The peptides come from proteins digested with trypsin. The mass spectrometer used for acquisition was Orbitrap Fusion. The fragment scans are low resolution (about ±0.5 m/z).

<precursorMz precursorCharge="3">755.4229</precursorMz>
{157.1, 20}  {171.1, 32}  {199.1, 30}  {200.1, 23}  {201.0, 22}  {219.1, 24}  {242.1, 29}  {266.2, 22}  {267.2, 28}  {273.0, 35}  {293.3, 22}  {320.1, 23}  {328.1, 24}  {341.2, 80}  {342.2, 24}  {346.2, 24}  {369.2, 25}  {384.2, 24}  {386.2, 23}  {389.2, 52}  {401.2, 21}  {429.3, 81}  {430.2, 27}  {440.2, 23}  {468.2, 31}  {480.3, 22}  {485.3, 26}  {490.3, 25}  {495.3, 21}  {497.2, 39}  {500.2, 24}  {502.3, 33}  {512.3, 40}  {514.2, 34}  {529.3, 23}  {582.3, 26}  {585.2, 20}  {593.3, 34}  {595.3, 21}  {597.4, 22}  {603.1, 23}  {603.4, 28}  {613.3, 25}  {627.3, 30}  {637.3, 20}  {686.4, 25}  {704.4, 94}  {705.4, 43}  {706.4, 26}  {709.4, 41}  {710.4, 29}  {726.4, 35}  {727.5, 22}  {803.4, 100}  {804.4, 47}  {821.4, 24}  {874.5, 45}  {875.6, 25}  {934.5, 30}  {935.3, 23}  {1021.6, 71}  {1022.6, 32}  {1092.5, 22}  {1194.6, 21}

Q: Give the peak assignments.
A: y3 389.2; y4 502.3; y5 603.4; y6 704.4; y7 803.4; y8 874.5; y9 1021.6; y10 1092.5; y11^2+ 597.4; b2 242.1; b5 514.2; b6 627.3; b7 726.4; y4-NH3 485.3; y6-H2O 686.4; b5-NH3 497.2; b7-NH3 709.4; b12-H2O^2+ 613.3; y6 isotope 705.4; b7 isotope 727.5; y7 isotope 804.4; y8 isotope 875.6; y9 isotope 1022.6

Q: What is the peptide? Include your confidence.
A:
1) LQSNALVPTFTAFAVTTLLEK, high, 99%